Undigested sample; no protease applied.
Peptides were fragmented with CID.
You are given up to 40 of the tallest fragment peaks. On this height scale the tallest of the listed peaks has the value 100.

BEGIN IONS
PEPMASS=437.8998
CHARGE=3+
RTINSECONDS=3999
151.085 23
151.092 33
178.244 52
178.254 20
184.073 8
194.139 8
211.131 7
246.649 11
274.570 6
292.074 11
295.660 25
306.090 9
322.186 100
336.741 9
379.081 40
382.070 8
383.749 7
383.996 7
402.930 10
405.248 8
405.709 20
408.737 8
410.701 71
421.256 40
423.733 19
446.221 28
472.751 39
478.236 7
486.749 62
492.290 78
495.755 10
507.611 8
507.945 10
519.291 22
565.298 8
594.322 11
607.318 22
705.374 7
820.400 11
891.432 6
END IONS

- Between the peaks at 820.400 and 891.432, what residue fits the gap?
  A gap of 71.032 fits alanine (A), residue mass 71.037.

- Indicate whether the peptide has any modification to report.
  No.

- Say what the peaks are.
  322.186 [y(2) +FR], 421.256 [y(3) +V], 211.131 [y(3)++], 492.290 [y(4) +A], 246.649 [y(4)++], 607.318 [y(5) +D], 405.248 [b(3) +KYL], 519.291 [b(4) +N], 705.374 [b(5) +W], 820.400 [b(6) +D], 410.701 [b(6)++], 891.432 [b(7) +A], 446.221 [b(7)++], 495.755 [b(8)++ +V], 486.749 [b(8)-H2O++]

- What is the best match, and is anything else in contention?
  KYLNWDAVFR (confidence 99%)